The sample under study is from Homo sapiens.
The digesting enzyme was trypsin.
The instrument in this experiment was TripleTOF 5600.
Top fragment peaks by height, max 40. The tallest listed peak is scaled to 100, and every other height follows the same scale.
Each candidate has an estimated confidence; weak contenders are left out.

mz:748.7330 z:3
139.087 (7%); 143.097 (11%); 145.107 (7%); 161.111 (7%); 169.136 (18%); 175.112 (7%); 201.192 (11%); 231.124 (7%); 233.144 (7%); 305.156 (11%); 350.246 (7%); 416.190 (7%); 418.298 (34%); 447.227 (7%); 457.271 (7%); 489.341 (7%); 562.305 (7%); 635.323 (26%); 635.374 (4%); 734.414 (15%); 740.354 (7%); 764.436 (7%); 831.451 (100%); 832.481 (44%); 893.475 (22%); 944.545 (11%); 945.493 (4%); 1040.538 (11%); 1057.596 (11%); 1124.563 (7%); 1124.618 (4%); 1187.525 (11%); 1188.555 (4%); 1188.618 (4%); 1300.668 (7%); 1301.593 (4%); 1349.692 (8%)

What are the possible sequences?
(+304.21)-LAM(+15.99)QEFM(+15.99)ILPVGAANFR
Est. probability: 99%

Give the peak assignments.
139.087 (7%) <?>; 143.097 (11%) <?>; 145.107 (7%) <?>; 161.111 (7%) <?>; 169.136 (18%) <?>; 175.112 (7%) <?>; 201.192 (11%) <?>; 231.124 (7%) <?>; 233.144 (7%) <?>; 305.156 (11%) <y2-NH3>; 350.246 (7%) <?>; 416.190 (7%) <?>; 418.298 (34%) <b1>; 447.227 (7%) <?>; 457.271 (7%) <?>; 489.341 (7%) <b2>; 562.305 (7%) <?>; 635.323 (26%) <y6>; 635.374 (4%) <?>; 734.414 (15%) <?>; 740.354 (7%) <?>; 764.436 (7%) <b4>; 831.451 (100%) <y8>; 832.481 (44%) <?>; 893.475 (22%) <b5>; 944.545 (11%) <y9>; 945.493 (4%) <?>; 1040.538 (11%) <b6>; 1057.596 (11%) <y10>; 1124.563 (7%) <?>; 1124.618 (4%) <?>; 1187.525 (11%) <?>; 1188.555 (4%) <?>; 1188.618 (4%) <?>; 1300.668 (7%) <b8>; 1301.593 (4%) <?>; 1349.692 (8%) <?>

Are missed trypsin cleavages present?
Missed cleavages: none.

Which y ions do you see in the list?
y6, y8, y9 and y10.